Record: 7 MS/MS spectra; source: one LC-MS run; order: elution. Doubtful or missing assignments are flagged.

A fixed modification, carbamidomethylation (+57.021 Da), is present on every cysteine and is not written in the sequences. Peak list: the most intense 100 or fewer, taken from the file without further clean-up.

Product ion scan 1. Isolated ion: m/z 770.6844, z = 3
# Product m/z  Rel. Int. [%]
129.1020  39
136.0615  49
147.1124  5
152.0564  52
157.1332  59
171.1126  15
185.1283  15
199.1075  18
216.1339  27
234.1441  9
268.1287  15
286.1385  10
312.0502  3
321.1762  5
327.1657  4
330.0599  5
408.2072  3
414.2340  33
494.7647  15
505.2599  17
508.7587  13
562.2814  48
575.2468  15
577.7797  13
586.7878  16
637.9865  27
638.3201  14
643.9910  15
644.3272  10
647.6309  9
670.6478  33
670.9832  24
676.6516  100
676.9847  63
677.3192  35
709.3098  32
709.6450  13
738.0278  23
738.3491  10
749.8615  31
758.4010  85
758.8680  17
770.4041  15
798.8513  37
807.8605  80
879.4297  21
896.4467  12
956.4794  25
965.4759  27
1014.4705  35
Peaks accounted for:
147.1124  y1+ +K
234.1441  y2+ +S
321.1762  y3+ +S
408.2072  y4+ +S
505.2599  y5+ +P
562.2814  y6+ +G
758.4010  y8+ +PV
575.2468  y11++ +HSS(+79.97)
709.3098  y20+++
185.1283  b2+ +AL
129.1020  y1-H2O+
216.1339  y2-H2O+
807.8605  y16-H3PO4++
1014.4705  y20-H3PO4++
157.1332  a2+
738.0278  parent-H3PO4+++
268.1287  int. PTS-H2O
286.1385  int. PTS
414.2340  int. PTSK
709.6450  y20+++ iso1
Possible sequences:
* ALPTSKPEGS(+79.97)LHSS(+79.97)PVGPSSSK (0.40)
* ALPTSKPEGSLHS(+79.97)S(+79.97)PVGPSSSK (0.35)
* ALPTSKPEGS(+79.97)LHS(+79.97)SPVGPSSSK (0.10)

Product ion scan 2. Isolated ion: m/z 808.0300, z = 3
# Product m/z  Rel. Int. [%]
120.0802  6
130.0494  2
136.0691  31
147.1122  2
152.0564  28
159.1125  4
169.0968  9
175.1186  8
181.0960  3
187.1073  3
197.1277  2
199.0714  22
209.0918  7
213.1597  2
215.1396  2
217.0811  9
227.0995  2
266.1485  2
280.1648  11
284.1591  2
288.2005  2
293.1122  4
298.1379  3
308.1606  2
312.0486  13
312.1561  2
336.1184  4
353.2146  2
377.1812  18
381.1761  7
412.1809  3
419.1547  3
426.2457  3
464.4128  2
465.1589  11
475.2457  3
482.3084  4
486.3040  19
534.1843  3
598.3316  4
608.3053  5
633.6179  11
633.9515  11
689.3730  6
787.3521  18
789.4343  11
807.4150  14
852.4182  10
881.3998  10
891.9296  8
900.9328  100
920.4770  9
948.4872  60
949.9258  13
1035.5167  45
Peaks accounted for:
175.1186  y1+ +R
288.2005  y2+ +L
486.3040  y4+ +PT
949.9258  y17++
209.0918  b2+ +(-17.03)-QP
308.1606  b3+ +V
789.4343  y7-H3PO4+
920.4770  y8-H3PO4+
852.4182  y16-H3PO4++
900.9328  y17-H3PO4++
377.1812  b4-H2O+
181.0960  a2+
280.1648  a3+
159.1125  int. VS-CO
169.0968  int. PA
187.1073  int. VS
197.1277  int. PV
199.0714  int. SE-H2O
215.1396  int. TL
217.0811  int. SE
266.1485  int. PPA
284.1591  int. PVS
381.1761  int. PPAD
412.1809  int. PADQ
608.3053  int. PPADQV
Possible sequences:
* (-17.03)-QPVSEPPADQVASDMPHS(+79.97)PTLR (0.90)

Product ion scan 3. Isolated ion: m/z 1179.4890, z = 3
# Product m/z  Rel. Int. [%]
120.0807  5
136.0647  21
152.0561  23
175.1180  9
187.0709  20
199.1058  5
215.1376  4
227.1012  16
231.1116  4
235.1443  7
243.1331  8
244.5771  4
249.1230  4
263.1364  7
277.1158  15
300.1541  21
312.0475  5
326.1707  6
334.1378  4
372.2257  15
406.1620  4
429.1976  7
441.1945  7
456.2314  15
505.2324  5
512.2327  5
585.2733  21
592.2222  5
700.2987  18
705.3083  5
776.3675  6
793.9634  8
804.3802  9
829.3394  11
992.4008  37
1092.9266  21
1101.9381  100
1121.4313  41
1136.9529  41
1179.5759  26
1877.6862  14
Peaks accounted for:
175.1180  y1+ +R
456.2314  y4+ +SGH
585.2733  y5+ +E
700.2987  y6+ +D
829.3394  y7+ +E
992.4008  y8+ +Y
187.0709  b2+ +GE
300.1541  b3+ +I
429.1976  b4+ +E
705.3083  b6+ +FE
804.3802  b7+ +V
1877.6862  y16-H3PO4+
1101.9381  y19-H3PO4++
199.1058  int. PE-CO
215.1376  int. EI-CO
227.1012  int. PE
235.1443  int. VY-CO
243.1331  int. EI
249.1230  int. EF-CO
263.1364  int. VY
277.1158  int. EF
326.1707  int. PEV
406.1620  int. EFE
441.1945  int. PEVD
120.0807  immonium F
Possible sequences:
* GEIEFEVVYVAPEVDS(+79.97)DDENVEYEDESGHR (0.85)

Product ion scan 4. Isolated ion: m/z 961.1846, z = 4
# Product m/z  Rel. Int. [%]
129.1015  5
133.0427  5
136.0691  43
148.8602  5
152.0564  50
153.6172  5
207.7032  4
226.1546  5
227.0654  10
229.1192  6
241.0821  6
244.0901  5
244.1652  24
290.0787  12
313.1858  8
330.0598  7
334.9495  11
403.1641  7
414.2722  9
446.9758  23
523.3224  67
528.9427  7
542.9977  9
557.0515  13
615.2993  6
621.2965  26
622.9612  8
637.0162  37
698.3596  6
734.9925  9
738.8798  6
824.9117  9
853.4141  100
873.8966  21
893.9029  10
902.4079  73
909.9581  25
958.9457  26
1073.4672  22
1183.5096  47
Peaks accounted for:
244.1652  y2+ +PK
621.2965  y5+ +PLS(+79.97)
873.8966  y15++
902.4079  y16++ +G
958.9457  y17++ +L
615.2993  b5+
1073.4672  b9+
129.1015  y1-H2O+
226.1546  y2-H2O+
313.1858  y3-H3PO4+
523.3224  y5-H3PO4+
824.9117  y15-H3PO4++
853.4141  y16-H3PO4++
893.9029  y16-NH3++
909.9581  y17-H3PO4++
229.1192  int. DL
244.0901  int. QD
290.0787  int. CE
403.1641  int. LCE
133.0427  immonium C(cam)
Possible sequences:
* KEDLEAEEEYSSLCELLGSPEQRPGMQDPLS(+79.97)PK (0.90)

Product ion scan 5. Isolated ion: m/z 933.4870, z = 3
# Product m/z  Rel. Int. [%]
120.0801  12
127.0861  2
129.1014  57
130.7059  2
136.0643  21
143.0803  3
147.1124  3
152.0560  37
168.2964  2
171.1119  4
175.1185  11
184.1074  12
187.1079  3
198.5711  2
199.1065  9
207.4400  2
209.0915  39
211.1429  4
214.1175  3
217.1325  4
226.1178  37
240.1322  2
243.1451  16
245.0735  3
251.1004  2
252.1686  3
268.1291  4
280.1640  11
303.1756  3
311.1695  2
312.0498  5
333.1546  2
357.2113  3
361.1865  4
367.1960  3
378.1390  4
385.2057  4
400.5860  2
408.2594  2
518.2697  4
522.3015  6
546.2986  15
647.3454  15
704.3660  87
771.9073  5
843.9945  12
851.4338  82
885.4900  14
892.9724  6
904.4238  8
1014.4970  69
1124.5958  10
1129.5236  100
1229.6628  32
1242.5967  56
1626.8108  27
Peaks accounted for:
175.1185  y1+ +R
303.1756  y2+ +Q
546.2986  y5+ +GSV
647.3454  y6+ +T
704.3660  y7+ +G
851.4338  y8+ +F
1014.4970  y9+ +Y
1129.5236  y10+ +D
1242.5967  y11+ +L
1626.8108  y15+
243.1451  b2+ +NK
892.9724  b16++
1124.5958  y21-H3PO4++
1229.6628  y23-H3PO4++
226.1178  b2-NH3+
522.3015  b5-H3PO4+
843.9945  b16-H3PO4++
171.1119  int. TP-CO
187.1079  int. SV
199.1065  int. TP
211.1429  int. PL
378.1390  int. PLS(+79.97)
385.2057  int. PTSV
120.0801  immonium F
Possible sequences:
* NKPLS(+79.97)PIKLTPTSVLDYFGTGSVQR (0.50)
* NKPLSPIKLT(+79.97)PTSVLDYFGTGSVQR (0.50)

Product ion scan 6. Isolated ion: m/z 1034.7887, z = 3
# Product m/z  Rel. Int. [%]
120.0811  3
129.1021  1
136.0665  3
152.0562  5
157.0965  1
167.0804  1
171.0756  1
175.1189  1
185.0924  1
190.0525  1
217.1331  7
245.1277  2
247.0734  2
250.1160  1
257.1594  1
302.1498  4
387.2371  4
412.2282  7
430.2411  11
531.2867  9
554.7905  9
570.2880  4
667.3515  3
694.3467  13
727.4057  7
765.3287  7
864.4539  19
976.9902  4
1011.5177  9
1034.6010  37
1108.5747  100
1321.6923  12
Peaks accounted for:
175.1189  y1+ +R
430.2411  y4+ +PAS
531.2867  y5+ +T
694.3467  y6+ +Y
864.4539  y8+ +GL
1011.5177  y9+ +F
1108.5747  y10+ +P
554.7905  y10++
1321.6923  y13+ +GGV
245.1277  y2-NH3+
412.2282  b4-H3PO4+
765.3287  b7-H3PO4+
129.1021  int. GV-CO
157.0965  int. GV
167.0804  int. PS-H2O
185.0924  int. PS
247.0734  int. MD
302.1498  int. PFG
120.0811  immonium F
Possible sequences:
* SRS(+79.97)VS(+79.97)SVAGMGMDPSTAGGVPFGLYTPASR (0.20)
* SRS(+79.97)VSS(+79.97)VAGMGMDPSTAGGVPFGLYTPASR (0.20)
* S(+79.97)RSVS(+79.97)SVAGMGMDPSTAGGVPFGLYTPASR (0.10)
* S(+79.97)RSVSS(+79.97)VAGMGMDPSTAGGVPFGLYTPASR (0.10)

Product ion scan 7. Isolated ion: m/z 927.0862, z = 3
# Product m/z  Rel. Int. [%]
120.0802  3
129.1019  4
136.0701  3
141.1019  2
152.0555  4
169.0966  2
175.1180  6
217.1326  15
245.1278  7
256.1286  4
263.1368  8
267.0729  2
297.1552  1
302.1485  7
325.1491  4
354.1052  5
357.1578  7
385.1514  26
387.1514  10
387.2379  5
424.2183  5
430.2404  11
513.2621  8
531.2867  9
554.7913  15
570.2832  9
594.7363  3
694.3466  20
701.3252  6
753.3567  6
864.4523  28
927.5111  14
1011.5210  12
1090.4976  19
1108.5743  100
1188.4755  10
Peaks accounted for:
175.1180  y1+ +R
430.2404  y4+ +PAS
531.2867  y5+ +T
694.3466  y6+ +Y
864.4523  y8+ +GL
1011.5210  y9+ +F
1108.5743  y10+ +P
554.7913  y10++
267.0729  b2+ +S(+79.97)V
354.1052  b3+ +S
424.2183  y8-NH3++
169.0966  b2-H3PO4+
256.1286  b3-H3PO4+
513.2621  b6-H3PO4+
570.2832  b7-H3PO4+
701.3252  b8-H3PO4+
217.1326  int. PF-CO
245.1278  int. PF
302.1485  int. PFG
120.0802  immonium F
Possible sequences:
* S(+79.97)VSSVAGMGMDPSTAGGVPFGLYTPASR (0.75)
* SVS(+79.97)SVAGMGMDPSTAGGVPFGLYTPASR (0.10)

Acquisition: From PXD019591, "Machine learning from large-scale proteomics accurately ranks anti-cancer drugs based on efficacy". Organism: Homo sapiens. Sample details: material: cancer cell line. The protease here was trypsin. Analysis was carried out on Q Exactive Plus.